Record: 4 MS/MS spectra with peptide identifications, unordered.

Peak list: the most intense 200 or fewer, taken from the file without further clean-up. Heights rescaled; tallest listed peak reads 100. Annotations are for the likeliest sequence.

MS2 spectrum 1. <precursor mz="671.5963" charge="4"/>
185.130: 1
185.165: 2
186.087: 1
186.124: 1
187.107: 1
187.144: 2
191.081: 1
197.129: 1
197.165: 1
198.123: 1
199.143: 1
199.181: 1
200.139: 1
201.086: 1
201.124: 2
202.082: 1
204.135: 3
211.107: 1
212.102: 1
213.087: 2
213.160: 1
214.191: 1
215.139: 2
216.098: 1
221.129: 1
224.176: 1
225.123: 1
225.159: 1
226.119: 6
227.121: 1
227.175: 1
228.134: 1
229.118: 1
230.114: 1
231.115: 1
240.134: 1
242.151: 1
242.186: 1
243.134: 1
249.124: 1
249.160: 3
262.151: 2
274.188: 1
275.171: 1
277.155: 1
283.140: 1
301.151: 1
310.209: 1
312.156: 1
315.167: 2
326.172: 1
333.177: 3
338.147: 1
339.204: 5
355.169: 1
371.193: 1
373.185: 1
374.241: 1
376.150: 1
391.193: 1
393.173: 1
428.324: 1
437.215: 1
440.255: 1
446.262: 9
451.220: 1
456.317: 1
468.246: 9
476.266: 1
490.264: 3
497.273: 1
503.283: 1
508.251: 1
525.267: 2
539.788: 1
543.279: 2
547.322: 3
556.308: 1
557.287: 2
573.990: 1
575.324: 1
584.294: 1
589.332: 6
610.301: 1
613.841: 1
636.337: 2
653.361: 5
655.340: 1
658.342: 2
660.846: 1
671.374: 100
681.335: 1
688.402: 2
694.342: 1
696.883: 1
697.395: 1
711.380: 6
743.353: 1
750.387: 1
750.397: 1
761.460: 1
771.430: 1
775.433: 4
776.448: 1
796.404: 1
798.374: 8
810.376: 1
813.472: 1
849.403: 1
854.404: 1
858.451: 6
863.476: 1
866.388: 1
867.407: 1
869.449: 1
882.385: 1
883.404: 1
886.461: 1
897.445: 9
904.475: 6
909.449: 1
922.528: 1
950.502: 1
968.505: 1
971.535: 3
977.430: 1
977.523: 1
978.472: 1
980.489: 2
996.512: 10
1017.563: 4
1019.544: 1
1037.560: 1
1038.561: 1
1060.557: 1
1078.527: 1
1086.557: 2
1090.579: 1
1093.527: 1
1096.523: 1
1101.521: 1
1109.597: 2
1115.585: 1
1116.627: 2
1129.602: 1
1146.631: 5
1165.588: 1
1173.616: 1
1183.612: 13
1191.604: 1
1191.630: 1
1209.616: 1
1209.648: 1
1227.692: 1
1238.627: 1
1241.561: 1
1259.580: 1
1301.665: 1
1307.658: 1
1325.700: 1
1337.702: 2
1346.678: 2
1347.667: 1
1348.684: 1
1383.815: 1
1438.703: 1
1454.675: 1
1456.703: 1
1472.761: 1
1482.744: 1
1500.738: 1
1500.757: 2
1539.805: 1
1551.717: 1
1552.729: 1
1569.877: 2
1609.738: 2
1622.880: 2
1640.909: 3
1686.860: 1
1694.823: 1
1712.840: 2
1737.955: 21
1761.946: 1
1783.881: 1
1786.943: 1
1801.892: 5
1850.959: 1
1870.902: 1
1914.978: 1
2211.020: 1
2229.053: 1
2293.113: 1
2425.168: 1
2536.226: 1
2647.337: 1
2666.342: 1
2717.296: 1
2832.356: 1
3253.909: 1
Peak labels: 186.12 y2-H2O | 187.11 y2-NH3 | 204.14 y2 | 214.19 a2 | 224.18 b2-H2O | 225.16 b2-NH3 | 228.13 int(VAG) | 242.19 b2 | 275.17 y3 | 283.14 int(ATQ-H2O) | 301.15 int(ATQ) | 326.17 int(PDI) | 338.15 int(HAE) | 371.19 int(AEVA) | 374.24 y4 | 376.15 int(YPD) | 428.32 a4 | 437.22 int(HAEV) | 456.32 b4 | 503.28 y5 | 556.31 y6-H2O | 557.29 y6-NH3 | 610.30 int(PDIFH) | 658.34 b17 3+ | 660.85 b12-NH3 2+ | 681.34 y19 3+ | 711.38 y7 | 743.35 y20 3+ | 813.47 b7 | 858.45 y8 | 971.54 y9 | 1019.54 b9-H2O | 1037.56 b9 | 1038.56 b9 13C | 1086.56 y10 | 1090.58 b10-H2O | 1183.61 y11 | 1191.63 b11-H2O | 1209.65 b11 | 1337.70 b12 | 1346.68 y12 | 1472.76 a13 | 1482.74 b13-H2O | 1500.76 b13 | 1694.82 b15-H2O | 1712.84 b15 | 1870.90 y17 | 2211.02 y20-NH3 | 2293.11 b20-NH3 | 2425.17 y22-NH3
Interpretation: KLTIWGNHSATQYPDIFHAEVAGK
Conf.: confident
Other possibilities: none found
PTMs: none
Calculated monoisotopic mass: 2682.3554 Da
Backbone bonds with an ion: 16 of 23
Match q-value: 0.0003
Protein: Malate dehydrogenase (mdh1, A0ABY3Z0G5)
Position in protein: 181-204
Taxon: Streptomyces rimosus

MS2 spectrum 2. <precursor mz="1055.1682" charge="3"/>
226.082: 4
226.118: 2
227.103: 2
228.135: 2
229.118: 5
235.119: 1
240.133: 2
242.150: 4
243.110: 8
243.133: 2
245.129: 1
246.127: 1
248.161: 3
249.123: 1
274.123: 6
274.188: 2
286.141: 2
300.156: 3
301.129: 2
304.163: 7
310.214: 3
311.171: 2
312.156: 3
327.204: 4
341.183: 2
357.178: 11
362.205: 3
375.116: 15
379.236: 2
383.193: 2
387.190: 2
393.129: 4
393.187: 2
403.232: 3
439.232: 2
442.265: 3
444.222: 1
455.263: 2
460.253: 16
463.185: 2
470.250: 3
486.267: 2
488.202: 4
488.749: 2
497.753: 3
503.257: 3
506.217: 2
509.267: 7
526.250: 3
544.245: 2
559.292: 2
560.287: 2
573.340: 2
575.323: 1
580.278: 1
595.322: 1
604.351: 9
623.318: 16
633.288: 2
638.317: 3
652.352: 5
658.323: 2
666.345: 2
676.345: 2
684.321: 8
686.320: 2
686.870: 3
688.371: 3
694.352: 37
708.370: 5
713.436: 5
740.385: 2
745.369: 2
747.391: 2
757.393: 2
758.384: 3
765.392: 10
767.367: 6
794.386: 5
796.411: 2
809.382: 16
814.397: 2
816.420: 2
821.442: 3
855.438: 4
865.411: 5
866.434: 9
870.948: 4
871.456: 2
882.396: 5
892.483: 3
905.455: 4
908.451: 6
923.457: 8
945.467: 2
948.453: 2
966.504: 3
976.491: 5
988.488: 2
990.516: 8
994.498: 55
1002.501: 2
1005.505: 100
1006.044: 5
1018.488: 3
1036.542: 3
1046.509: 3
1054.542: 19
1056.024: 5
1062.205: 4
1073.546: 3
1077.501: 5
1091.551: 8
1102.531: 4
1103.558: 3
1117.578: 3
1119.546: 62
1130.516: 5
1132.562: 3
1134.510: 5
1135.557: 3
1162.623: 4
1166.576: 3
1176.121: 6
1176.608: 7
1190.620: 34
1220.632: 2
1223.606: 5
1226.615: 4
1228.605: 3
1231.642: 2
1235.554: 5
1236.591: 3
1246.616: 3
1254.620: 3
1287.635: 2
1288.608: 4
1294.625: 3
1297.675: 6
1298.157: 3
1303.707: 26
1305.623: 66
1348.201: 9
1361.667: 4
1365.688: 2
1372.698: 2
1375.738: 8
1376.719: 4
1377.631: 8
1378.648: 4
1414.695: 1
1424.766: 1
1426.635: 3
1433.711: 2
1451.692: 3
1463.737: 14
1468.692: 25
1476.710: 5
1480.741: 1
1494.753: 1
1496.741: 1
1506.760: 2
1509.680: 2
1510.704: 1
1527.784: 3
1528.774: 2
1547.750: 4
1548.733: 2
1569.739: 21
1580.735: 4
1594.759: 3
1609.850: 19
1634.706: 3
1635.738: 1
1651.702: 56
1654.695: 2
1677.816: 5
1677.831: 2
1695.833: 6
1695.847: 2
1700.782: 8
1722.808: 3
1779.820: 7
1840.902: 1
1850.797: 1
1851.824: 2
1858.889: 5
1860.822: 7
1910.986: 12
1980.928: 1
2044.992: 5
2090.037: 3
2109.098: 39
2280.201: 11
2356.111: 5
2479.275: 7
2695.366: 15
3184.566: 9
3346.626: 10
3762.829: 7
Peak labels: 226.12 int(GAP) | 229.12 int(EV) | 240.13 b3-H2O | 246.13 int(LC(+57.02)-CO) | 274.12 int(LC(+57.02)) | 286.14 int(VGE) | 301.13 int(WN) | 304.16 y2 | 310.21 int(PVL) | 311.17 int(NPV) | 312.16 int(PVD) | 375.12 int(C(+57.02)MT-H2O) | 383.19 int(PVDA) | 387.19 b4 | 393.13 int(C(+57.02)MT) | 403.23 y3 | 460.25 y4 | 488.75 b11-H2O 2+ | 497.75 b11 2+ | 503.26 y9 2+ | 595.32 a6 | 623.32 b6 | 652.35 b14 2+ | 676.35 b7-H2O | 694.35 b7 | 765.39 b8 | 809.38 y7 | 866.43 b9 | 905.46 b10-H2O | 908.45 y8 | 923.46 b10 | 966.50 a11 | 976.49 b11-H2O | 994.50 b11 | 1005.51 y9 | 1073.55 b12-H2O | 1091.55 b12 | 1119.55 y10 | 1162.62 a13 | 1190.62 b13 | 1288.61 y11-NH3 | 1303.71 b14 | 1305.62 y11 | 1463.74 b15 | 1468.69 y12 | 1569.74 y13 | 1677.82 b17-H2O | 1695.83 b17 | 1700.78 y14 | 1858.89 b18 | 1860.82 y15
Interpretation: TVGEVHAATGAPVLC(+57.02)MTYWNPVDAYGVER
Conf.: confident
Other possibilities: none found
PTMs: carbamidomethylation on C15
Calculated monoisotopic mass: 3162.4903 Da
Backbone bonds with an ion: 21 of 28
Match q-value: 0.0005
Protein: Tryptophan synthase alpha chain (trpA, A0ABY3Z9Y0)
Position in protein: 88-116
Taxon: Streptomyces rimosus

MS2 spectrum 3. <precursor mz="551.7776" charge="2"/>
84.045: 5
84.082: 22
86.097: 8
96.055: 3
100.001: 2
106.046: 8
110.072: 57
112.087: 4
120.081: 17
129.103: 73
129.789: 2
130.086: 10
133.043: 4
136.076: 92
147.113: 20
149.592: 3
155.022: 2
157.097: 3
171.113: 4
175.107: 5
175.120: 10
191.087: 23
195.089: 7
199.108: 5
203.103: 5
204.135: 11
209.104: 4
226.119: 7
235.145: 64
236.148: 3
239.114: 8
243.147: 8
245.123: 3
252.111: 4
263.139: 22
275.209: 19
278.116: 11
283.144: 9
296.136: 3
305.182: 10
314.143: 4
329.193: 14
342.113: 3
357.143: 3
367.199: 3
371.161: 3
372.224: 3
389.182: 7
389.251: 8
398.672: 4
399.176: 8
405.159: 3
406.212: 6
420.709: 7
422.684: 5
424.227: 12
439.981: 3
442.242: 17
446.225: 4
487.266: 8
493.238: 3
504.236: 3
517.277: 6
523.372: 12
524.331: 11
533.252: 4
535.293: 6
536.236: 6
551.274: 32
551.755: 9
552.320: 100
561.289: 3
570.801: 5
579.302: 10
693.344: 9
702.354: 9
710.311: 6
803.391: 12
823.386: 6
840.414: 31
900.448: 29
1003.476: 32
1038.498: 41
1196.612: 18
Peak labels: 84.08 immonium K-NH3 | 110.07 immonium H | 120.08 immonium F | 129.10 y1-H2O | 130.09 y1-NH3 | 136.08 immonium Y | 147.11 y1 | 204.14 y2 | 235.15 a2 | 236.15 a2 13C | 239.11 int(HT) | 252.11 int(NH) | 263.14 b2 | 296.14 int(HTG) | 305.18 y3 | 399.18 int(FNH) | 420.71 y7 2+ | 424.23 y4-H2O | 442.24 y4 | 493.24 y8-H2O 2+ | 536.24 int(FNHH) | 561.29 y5-H2O | 579.30 y5 | 693.34 y6 | 823.39 y7-NH3 | 840.41 y7 | 1003.48 y8
Interpretation: VYFNHHTGK
Conf.: confident
Other possibilities: none found
PTMs: none
Calculated monoisotopic mass: 1101.5356 Da
Backbone bonds with an ion: 8 of 8
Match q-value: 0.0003
Protein: Respiratory nitrate reductase 1 beta chain (narH, A0ABY3YUB2)
Position in protein: 237-245
Taxon: Streptomyces rimosus

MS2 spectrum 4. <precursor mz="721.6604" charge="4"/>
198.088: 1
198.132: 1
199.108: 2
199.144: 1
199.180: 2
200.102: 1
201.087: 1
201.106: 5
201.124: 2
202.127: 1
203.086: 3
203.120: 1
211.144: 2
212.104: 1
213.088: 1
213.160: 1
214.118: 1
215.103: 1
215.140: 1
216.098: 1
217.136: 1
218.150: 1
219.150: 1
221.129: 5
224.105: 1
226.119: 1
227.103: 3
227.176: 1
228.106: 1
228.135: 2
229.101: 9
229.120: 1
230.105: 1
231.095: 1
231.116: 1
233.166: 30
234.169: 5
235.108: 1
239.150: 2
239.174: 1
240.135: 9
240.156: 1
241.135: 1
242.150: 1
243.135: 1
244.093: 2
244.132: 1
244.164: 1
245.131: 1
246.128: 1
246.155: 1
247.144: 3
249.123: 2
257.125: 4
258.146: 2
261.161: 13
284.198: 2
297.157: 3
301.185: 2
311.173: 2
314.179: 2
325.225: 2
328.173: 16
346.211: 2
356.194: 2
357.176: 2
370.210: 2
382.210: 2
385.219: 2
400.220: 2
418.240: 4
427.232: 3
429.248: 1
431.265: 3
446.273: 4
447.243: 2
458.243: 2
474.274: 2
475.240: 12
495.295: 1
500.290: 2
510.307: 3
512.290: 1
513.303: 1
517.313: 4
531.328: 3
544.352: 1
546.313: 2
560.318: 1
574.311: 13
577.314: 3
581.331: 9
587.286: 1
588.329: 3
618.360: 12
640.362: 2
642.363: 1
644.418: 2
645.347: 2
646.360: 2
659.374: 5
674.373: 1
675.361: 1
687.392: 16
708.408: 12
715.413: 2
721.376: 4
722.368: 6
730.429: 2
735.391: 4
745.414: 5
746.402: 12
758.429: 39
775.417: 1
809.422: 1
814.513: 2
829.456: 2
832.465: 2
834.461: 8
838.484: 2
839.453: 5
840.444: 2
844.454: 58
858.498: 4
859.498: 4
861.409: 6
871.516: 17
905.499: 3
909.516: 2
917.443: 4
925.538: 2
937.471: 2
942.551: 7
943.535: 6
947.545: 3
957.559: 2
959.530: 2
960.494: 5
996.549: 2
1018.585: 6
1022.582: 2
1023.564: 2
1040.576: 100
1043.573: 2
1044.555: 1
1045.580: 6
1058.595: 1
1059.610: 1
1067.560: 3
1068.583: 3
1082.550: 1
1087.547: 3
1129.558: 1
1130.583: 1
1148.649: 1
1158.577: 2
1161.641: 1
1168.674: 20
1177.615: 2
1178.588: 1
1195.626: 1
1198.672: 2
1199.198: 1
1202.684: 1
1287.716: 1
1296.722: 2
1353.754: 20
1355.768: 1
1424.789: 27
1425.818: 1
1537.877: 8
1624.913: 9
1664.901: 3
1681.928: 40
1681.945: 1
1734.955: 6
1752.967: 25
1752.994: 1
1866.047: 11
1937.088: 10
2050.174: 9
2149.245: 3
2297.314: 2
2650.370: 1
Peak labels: 198.09 int(AGS-H2O) | 199.11 int(PE-CO) | 201.11 int(PM-CO) | 201.12 int(SL) | 202.13 int(SL) 13C | 203.12 int(MV-CO) | 211.14 int(LP) | 213.16 int(VL) | 215.14 int(TL) | 216.10 int(AGS) | 219.15 int(VF-CO) | 227.10 int(PE) | 228.11 int(PE) 13C | 229.10 int(PM) | 230.11 int(PM) 13C | 231.12 int(MV) | 233.17 a2 | 234.17 a2 13C | 240.14 int(GSL-H2O) | 242.15 int(LAG) | 247.14 int(VF) | 257.13 int(AGQ) | 258.15 int(GSL) | 261.16 b2 | 284.20 int(VLA) | 325.23 int(KPV) | 328.17 int(PMV) | 346.21 int(VFV) | 370.21 int(LAGQ) | 385.22 int(AGQK) | 429.25 y4-NH3 | 431.27 int(FVLA) | 446.27 y4 | 475.24 int(PMVF) | 517.31 y5 | 574.31 int(PMVFV) | 588.33 b5 | 618.36 y6 | 640.36 y12-NH3 2+ | 687.39 int(PMVFVL) | 735.39 b6 | 832.47 y17-H2O 2+ | 834.46 b7 | 844.45 y8 | 947.55 b8 | 1018.59 b9 | 1040.58 y10 | 1148.65 y23 2+ | 1168.67 y11 | 1296.72 y12 | 1353.75 y13 | 1424.79 y14 | 1537.88 y15 | 1624.91 y16 | 1664.90 y17-NH3 | 1681.93 y17 | 1734.96 y18-H2O | 1752.97 y18 | 1866.05 y19 | 1937.09 y20 | 2050.17 y21 | 2149.25 y22
Interpretation: FLPMVFVLALAGSLAGQKPVPETAGTLR
Conf.: confident
Other possibilities: none found
PTMs: none
Calculated monoisotopic mass: 2882.6092 Da
Backbone bonds with an ion: 19 of 27
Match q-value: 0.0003
Protein: Potassium-transporting ATPase potassium-binding subunit (kdpA, A0ABY3YWN6)
Position in protein: 495-522
Taxon: Streptomyces rimosus

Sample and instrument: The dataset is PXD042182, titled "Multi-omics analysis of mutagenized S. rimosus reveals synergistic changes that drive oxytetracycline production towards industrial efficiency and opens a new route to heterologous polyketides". The sample material stems from Streptomyces rimosus subsp. rimosus. Proteolysis: trypsin. MS used: Q Exactive HF. These are deconvoluted peaks, so an ion of higher charge, the precursor included, can appear at its 1+ m/z.